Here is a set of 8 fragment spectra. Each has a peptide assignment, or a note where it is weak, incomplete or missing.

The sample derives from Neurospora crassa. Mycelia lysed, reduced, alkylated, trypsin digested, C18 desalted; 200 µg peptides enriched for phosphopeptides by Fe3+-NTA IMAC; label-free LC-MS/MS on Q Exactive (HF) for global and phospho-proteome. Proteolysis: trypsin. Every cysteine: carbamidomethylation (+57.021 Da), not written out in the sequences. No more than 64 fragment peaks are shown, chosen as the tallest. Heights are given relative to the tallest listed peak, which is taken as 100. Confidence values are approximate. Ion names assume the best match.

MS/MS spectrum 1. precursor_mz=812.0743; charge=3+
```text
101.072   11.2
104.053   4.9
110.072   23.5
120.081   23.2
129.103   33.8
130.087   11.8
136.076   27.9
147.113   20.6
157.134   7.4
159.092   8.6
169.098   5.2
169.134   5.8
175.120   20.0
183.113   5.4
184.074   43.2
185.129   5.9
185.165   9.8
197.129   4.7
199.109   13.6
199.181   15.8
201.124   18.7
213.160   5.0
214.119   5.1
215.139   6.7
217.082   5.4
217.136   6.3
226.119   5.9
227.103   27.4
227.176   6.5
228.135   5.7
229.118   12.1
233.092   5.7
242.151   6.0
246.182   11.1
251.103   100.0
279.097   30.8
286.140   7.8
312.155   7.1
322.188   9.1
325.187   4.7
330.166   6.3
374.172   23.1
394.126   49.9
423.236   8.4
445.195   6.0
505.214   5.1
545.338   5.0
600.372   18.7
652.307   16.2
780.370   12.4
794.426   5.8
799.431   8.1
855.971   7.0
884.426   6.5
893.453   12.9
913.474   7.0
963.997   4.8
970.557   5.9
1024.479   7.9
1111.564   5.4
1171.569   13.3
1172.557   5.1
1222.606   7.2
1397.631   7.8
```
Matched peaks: 147.11: y1+ +K, 246.18: y2+ +V, 600.37: y6+, 970.56: y9+ +RVD, 799.43: y15++, 855.97: y16++ +L, 913.47: y17++ +D, 964.00: y18++ +T, 279.10: b2+ +DY, 394.13: b3+ +D, 129.10: y1-H2O+, 130.09: y1-NH3+, 215.14: y4-NH3++, 251.10: a2+, 286.14: internal DLG, 312.16: internal DLT-H2O, 330.17: internal DLT, 445.20: internal DLTD, 101.07: Imm-Q, 136.08: Imm-Y
Match: DYDLTDLGVQLDDRVDGPSLVK with an M+1 precursor [90%]
Mods: none
Molecular formula: C105H169N27O39
Bond coverage: 10 of 21
Order taken from the database: D1-Y2, G8-D13, R14-D16, G17-L20

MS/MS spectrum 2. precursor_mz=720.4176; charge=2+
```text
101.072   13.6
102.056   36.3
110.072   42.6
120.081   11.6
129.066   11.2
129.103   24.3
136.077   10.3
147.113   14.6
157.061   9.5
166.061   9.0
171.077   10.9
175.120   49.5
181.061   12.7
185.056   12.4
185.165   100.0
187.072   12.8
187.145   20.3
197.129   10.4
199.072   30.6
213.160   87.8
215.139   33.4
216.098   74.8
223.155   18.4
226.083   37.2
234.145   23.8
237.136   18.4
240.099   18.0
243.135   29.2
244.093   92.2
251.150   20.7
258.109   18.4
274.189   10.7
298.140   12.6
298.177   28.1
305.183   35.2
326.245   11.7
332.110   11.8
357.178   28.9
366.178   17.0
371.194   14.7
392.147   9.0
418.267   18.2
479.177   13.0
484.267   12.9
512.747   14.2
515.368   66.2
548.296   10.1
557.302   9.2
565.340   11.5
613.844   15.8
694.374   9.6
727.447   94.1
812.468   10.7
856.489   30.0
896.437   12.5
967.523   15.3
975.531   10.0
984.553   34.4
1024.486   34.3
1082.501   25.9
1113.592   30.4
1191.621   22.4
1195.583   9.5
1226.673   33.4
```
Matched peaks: 175.12: y1+ +R, 274.19: y2+ +V, 515.37: y4+ +KL, 727.45: y6+ +PD, 856.49: y7+ +E, 984.55: y8+ +Q, 1113.59: y9+ +E, 557.30: y9++, 1226.67: y10+ +L, 613.84: y10++, 213.16: b2+ +LV, 326.25: b3+ +L, 967.52: y8-NH3+, 484.27: y8-NH3++, 548.30: y9-H2O++, 565.34: b5-H2O+, 694.37: b6-H2O+, 185.17: a2+, 371.19: internal LEQ, 101.07: Imm-Q, 102.06: Imm-E
Match: LVLEQEPDKLVR with an M+1 precursor [99%]
Mods: none
Molecular formula: C64H111N17O20
Bond coverage: 8 of 11
Order taken from the database: L1-V2, P7-D8, K9-L10

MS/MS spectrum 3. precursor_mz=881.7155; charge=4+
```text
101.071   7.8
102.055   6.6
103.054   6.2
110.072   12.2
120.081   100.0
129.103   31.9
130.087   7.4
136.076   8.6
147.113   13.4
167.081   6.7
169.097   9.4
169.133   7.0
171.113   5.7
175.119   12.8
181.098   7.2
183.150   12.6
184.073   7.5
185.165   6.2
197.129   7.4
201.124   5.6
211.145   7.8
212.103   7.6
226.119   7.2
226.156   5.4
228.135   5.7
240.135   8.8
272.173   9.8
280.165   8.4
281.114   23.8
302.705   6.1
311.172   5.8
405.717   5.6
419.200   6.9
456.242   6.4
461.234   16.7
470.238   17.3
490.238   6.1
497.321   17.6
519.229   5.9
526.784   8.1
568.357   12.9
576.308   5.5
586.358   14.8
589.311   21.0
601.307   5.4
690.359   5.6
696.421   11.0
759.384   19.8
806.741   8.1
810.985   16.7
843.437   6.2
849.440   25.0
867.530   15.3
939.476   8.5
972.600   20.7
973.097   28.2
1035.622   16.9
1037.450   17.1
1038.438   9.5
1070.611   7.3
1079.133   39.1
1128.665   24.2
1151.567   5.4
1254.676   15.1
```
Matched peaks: 175.12: y1+ +R, 272.17: y2+ +P, 497.32: y4+ +PK, 568.36: y5+ +A, 696.42: y6+ +Q, 810.99: y15++, 867.53: y16++ +I, 972.60: y18++ +PL, 419.20: b3+ +RFD, 490.24: b4+ +A, 589.31: b5+ +V, 690.36: b6+ +T, 1035.62: y20-H3PO4++, 1079.13: y21-H3PO4++, 1128.67: y22-H3PO4++, 759.38: b7-H3PO4+, 1037.45: b9-H2O+, 1038.44: b9-NH3+, 519.23: b9-H2O++, 169.10: internal AP, 169.13: internal PV-CO, 171.11: internal AV, 183.15: internal PL-CO, 197.13: internal PV, 201.12: internal VT, 211.15: internal PL, 226.16: internal PK, 101.07: Imm-Q, 120.08: Imm-F, 973.10: y18++ 13C
Match: RFDAVTS(+79.97)PTLVSGS(+79.97)PLITSRPVTVAIQAPKPR with an M+2 precursor [90%]
Mods: phosphorylation on S7 and phosphorylation on S14
Molecular formula: C150H255N43O50P2
Bond coverage: 12 of 31
Order taken from the database: R1-D3, S7-S14, P15-L16, T18-I26, P29-K30

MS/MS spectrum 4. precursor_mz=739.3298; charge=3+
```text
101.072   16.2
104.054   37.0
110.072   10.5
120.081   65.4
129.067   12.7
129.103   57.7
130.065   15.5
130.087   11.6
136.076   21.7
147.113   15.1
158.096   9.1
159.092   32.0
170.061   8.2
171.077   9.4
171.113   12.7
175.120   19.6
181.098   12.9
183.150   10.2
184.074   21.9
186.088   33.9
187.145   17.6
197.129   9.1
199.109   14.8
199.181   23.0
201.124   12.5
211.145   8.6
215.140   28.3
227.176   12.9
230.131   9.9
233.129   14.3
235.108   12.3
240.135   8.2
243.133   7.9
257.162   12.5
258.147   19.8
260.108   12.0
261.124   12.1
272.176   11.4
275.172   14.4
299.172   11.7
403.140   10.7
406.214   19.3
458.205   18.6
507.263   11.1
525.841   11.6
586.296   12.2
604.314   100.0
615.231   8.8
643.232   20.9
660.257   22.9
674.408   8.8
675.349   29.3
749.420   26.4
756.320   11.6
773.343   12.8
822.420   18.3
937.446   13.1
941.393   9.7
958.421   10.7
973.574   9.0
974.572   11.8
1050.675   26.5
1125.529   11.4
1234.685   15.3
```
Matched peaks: 147.11: y1+ +K, 275.17: y2+ +Q, 406.21: y3+ +M, 507.26: y4+ +T, 604.31: y5+ +P, 675.35: y6+ +A, 822.42: y7+ +F, 937.45: y8+ +D, 1125.53: y10+ +ST, 660.26: b6+, 773.34: b7+ +L, 958.42: b9+ +GQ, 129.10: y1-H2O+, 130.09: y1-NH3+, 257.16: y2-H2O+, 258.15: y2-NH3+, 643.23: b6-NH3+, 756.32: b7-NH3+, 941.39: b9-NH3+, 230.13: a2+, 129.07: internal AG, 171.11: internal LG, 181.10: internal PT-H2O, 186.09: internal NA, 199.11: internal PT, 260.11: internal QM, 299.17: internal NAL, 403.14: internal AGCN, 458.21: internal PTMQ, 101.07: Imm-Q, 104.05: Imm-M, 120.08: Imm-F, 159.09: Imm-W
Match: WAGCNALGQMSTDFAPTMQK with an M+2 precursor [99%]
Mods: only the fixed ones
Molecular formula: C94H144N26O30S3
Bond coverage: 12 of 19
Order taken from the database: W1-A6, G8-Q9, S11-T12

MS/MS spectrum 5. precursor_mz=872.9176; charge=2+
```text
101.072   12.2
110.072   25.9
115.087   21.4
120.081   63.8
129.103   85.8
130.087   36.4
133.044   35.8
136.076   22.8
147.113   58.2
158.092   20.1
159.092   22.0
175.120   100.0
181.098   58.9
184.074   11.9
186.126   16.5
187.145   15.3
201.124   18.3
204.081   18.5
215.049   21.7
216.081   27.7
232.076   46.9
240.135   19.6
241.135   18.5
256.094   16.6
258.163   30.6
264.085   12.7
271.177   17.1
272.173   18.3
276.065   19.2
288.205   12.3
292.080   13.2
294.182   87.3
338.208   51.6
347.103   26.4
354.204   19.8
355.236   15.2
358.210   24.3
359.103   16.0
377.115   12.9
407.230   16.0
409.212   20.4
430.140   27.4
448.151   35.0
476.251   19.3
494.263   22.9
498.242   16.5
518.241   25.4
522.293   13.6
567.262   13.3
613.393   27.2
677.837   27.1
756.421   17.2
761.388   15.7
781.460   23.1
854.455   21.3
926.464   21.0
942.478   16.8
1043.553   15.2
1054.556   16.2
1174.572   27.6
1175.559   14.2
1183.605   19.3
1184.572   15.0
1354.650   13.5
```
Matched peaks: 147.11: y1+ +K, 294.18: y2+ +F, 409.21: y3+ +D, 522.29: y4+ +L, 926.46: y7+ +FEQ, 1054.56: y8+ +K, 1183.61: y9+ +E, 232.08: b2+ +AC, 347.10: b3+ +D, 448.15: b4+ +T, 129.10: y1-H2O+, 130.09: y1-NH3+, 761.39: y6-H2O+, 430.14: b4-H2O+, 204.08: a2+, 359.10: internal CDT-H2O, 377.12: internal CDT, 101.07: Imm-Q, 120.08: Imm-F, 133.04: Imm-C(cam)
Match: ACDTIEKFEQLDFK with an M+1 precursor [99%]
Mods: only the fixed ones
Molecular formula: C77H118N18O26S
Bond coverage: 10 of 13
Order taken from the database: A1-C2, F8-Q10

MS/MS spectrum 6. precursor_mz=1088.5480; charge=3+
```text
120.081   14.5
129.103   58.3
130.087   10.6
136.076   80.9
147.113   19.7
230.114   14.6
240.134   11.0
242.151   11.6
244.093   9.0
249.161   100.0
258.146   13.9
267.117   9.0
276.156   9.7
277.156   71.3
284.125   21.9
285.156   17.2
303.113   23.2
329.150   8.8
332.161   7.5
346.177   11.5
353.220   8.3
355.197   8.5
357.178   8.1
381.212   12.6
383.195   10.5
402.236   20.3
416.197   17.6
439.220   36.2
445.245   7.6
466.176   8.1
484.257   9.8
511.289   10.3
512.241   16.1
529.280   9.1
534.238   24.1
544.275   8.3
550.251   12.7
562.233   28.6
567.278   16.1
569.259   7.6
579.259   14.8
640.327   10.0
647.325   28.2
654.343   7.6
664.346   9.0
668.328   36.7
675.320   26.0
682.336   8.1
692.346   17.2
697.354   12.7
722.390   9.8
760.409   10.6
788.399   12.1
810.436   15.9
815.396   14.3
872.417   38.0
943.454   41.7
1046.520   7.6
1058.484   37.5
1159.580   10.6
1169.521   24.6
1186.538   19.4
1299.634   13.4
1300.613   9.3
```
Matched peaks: 147.11: y1+ +K, 276.16: y2+ +E, 439.22: y3+ +Y, 567.28: y4+ +Q, 668.33: y5+ +T, 815.40: y6+ +F, 872.42: y7+ +G, 943.45: y8+ +A, 1058.48: y9+ +D, 1186.54: y10+ +Q, 1299.63: y11+ +L, 277.16: b2+ +IY, 579.26: b5+ +MGN, 692.35: b6+ +L, 129.10: y1-H2O+, 130.09: y1-NH3+, 258.15: y2-H2O+, 550.25: y4-NH3+, 1169.52: y10-NH3+, 1046.52: y19-NH3++, 562.23: b5-NH3+, 675.32: b6-NH3+, 788.40: b7-NH3+, 249.16: a2+, 664.35: a6+, 230.11: internal TQ, 242.15: internal LQ, 244.09: internal QD, 284.13: internal PAD, 285.16: internal GNL, 303.11: internal MGN, 357.18: internal LQD, 383.20: internal PADV, 416.20: internal MGNL, 466.18: internal YMGN, 569.26: internal PADVEG, 120.08: Imm-F, 136.08: Imm-Y
Match: IYMGNLLYSVKPADVEGLLQDAGFTQYEK with an M+1 precursor [99%]
Mods: none
Molecular formula: C149H228N34O46S
Bond coverage: 14 of 28
Order taken from the database: I1-Y2, M3-N5, L7-L18

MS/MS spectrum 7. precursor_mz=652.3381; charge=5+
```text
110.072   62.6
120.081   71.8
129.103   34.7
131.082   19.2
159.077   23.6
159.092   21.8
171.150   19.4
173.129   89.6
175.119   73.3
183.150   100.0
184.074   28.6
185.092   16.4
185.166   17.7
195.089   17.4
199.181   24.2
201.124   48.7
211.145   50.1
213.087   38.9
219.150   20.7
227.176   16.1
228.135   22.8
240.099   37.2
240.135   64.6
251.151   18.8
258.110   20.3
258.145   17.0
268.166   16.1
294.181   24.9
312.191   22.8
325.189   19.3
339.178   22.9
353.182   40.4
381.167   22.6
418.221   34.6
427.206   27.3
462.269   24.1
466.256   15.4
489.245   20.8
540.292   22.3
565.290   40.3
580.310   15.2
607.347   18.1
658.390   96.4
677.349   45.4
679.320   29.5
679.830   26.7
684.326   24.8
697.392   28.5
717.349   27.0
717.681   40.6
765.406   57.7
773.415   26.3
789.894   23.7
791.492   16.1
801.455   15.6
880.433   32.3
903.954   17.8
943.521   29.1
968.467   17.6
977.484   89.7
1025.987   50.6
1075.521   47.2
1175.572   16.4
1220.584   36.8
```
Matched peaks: 175.12: y1+ +R, 427.21: y3+ +HD, 540.29: y4+ +L, 677.35: y5+ +H, 339.18: y5++, 789.89: y13++, 903.95: y15++ +LD, 968.47: y16++ +E, 1025.99: y17++ +D, 684.33: y17+++, 1075.52: y18++ +V, 717.35: y18+++, 1175.57: y20++ +TV, 258.11: b2+ +EQ, 697.39: b7+, 240.10: b2-H2O+, 353.18: b3-H2O+, 580.31: b6-H2O+, 228.14: internal LGG, 240.14: internal LSG-H2O, 258.15: internal LSG, 294.18: internal PLT-H2O, 312.19: internal PLT, 110.07: Imm-H, 120.08: Imm-F, 717.68: y18+++ 13C
Match: EQLLGGVPLTVVDELDRPLSGFEDHLHDR with an M+1 precursor [90%]
Mods: none
Molecular formula: C143H226N40O47
Bond coverage: 12 of 28
Order taken from the database: E1-Q2, L3-V7, P8-L9, T10-V11, L15-D16, R17-D24, H27-D28

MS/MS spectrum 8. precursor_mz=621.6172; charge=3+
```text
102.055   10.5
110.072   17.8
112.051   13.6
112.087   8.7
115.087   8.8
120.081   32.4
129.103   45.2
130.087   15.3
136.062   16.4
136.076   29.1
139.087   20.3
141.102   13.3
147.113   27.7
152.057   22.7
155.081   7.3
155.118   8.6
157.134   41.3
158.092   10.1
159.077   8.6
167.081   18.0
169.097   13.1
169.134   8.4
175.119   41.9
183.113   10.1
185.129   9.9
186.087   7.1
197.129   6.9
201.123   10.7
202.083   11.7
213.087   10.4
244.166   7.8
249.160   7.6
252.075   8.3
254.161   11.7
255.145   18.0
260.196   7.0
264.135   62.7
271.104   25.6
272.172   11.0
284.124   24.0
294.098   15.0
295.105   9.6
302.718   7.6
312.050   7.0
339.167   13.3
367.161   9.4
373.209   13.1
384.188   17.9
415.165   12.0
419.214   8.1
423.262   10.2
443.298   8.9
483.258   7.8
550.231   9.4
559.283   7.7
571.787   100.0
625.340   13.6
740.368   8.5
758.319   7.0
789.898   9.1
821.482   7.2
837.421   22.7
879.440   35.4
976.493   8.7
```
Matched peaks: 147.11: y1+ +K, 260.20: y2+ +L, 423.26: y3+ +Y, 625.34: y5+ +AM, 740.37: y6+ +D, 837.42: y7+ +P, 419.21: y7++, 202.08: b2+ +SN, 129.10: y1-H2O+, 130.09: y1-NH3+, 271.10: b3-H3PO4+, 384.19: b4-H3PO4+, 483.26: b5-H3PO4+, 136.08: Imm-Y
Match: SNS(+79.97)IVSANATPDAMYLK with an M+1 precursor [45%] / SNSIVSANAT(+79.97)PDAMYLK with an M+1 precursor [35%] / SNSIVS(+79.97)ANATPDAMYLK with an M+1 precursor [5%] / S(+79.97)NSIVSANATPDAMYLK with an M+1 precursor [5%]